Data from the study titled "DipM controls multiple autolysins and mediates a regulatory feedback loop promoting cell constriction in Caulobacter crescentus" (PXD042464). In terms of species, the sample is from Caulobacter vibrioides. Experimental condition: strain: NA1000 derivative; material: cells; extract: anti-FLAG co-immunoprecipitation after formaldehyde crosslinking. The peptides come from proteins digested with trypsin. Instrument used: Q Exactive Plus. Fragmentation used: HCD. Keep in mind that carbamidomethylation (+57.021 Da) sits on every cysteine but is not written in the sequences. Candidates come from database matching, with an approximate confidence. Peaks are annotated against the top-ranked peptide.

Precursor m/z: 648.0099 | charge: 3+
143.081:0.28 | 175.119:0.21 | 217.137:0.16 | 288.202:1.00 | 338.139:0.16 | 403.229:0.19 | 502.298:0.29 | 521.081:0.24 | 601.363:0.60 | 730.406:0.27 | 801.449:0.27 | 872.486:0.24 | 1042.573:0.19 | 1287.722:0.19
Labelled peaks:
y1 +R 175.119
y2 +L 288.202
y3 +D 403.229
y4 +V 502.298
y5 +V 601.363
y6 +E 730.406
y7 +A 801.449
y8 +A 872.486
y10 +GI 1042.573
b2 +AA 143.081
Top candidate: AAEELEKEGIAAEVVDLR
Conf.: confident, 99%
Alternatives: none found
Modified residues: none
Calculated mass: 1941.0055 Da
Precursor error: +1.2 ppm
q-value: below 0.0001
Source protein: Pyruvate dehydrogenase E1 component subunit beta (CCNA_01800, A0A0H3C950)
Location: 344-361
Species: Caulobacter vibrioides